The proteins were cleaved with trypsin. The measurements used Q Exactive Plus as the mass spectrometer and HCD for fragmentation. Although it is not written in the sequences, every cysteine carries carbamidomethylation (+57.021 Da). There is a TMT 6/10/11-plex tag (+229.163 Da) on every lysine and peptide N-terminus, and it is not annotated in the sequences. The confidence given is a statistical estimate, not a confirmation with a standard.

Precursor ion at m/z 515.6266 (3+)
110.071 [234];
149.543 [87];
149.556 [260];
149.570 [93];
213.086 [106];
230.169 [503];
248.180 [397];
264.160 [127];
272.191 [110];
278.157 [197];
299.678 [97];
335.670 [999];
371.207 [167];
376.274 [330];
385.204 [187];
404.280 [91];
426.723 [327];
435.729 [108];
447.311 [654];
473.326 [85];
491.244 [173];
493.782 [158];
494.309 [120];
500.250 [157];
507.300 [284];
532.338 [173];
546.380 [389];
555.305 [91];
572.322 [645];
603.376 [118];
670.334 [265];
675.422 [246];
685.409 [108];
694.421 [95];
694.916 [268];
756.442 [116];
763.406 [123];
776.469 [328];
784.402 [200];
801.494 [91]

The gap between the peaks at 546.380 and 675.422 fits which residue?
A difference of 129.042 is observed; it matches glutamate (E), residue mass 129.043.

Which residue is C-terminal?
K, lysine.

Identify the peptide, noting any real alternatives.
TSHDVTEVAK
ID confidence: secure
Competing matches: none

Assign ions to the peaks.
| m/z | ion |
|---|---|
| 110.071 | imm H |
| 230.169 | whole tag |
| 278.157 | b3++ |
| 335.670 | b4++ |
| 376.274 | y1 |
| 385.204 | b5++ |
| 426.723 | b6-H2O++ |
| 435.729 | b6++ |
| 447.311 | y2 |
| 491.244 | b7-H2O++ |
| 500.250 | b7++ |
| 546.380 | y3 |
| 555.305 | b3 |
| 670.334 | b4 |
| 675.422 | y4 |
| 776.469 | y5 |